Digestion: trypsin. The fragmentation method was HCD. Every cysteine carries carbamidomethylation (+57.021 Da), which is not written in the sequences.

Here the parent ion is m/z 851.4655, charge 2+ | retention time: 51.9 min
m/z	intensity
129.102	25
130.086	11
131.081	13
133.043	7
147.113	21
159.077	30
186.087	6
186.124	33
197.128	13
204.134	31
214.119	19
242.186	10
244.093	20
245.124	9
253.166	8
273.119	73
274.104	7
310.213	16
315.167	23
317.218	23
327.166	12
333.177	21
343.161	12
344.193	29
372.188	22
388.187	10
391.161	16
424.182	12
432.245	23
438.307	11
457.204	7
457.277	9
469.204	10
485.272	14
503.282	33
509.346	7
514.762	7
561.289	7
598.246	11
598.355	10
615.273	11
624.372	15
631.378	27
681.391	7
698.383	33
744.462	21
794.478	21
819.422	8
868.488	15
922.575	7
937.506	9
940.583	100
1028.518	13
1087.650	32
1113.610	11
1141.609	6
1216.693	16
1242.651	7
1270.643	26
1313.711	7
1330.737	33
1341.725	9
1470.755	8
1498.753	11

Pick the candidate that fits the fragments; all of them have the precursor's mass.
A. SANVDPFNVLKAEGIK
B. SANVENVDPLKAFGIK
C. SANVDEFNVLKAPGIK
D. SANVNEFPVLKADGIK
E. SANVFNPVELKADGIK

SANVNEFPVLKADGIK, choice D. Count the b and y ions that match: 6 for A, 8 for B, 6 for C, 14 for D and 10 for E.

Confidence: 0.99
What each peak is:
- y1-H2O+, 129.10
- y1-NH3+, 130.09
- a2+, 131.08
- y1+, 147.11
- b2+, 159.08
- internal AN, 186.09
- internal NV-CO, 186.12
- internal PV, 197.13
- internal NV, 214.12
- y2-H2O+, 242.19
- internal NE, 244.09
- a3+, 245.12
- b3+, 273.12
- internal PVL, 310.21
- internal KAD, 315.17
- y3+, 317.22
- internal VNE, 343.16
- a4+, 344.19
- b4+, 372.19
- internal NEF, 391.16
- y4+, 432.25
- internal PVLK, 438.31
- internal NVNE, 457.20
- internal FPVL, 457.28
- b5-NH3+, 469.20
- y5-H2O+, 485.27
- y5+, 503.28
- internal PVLKA, 509.35
- b6-NH3+, 598.25
- b6+, 615.27
- internal PVLKAD, 624.37
- y6+, 631.38
- y7+, 744.46
- y9-H2O+, 922.58
- y9+, 940.58
- y10+, 1087.65
- y11+, 1216.69
- y12-NH3+, 1313.71
- y12+, 1330.74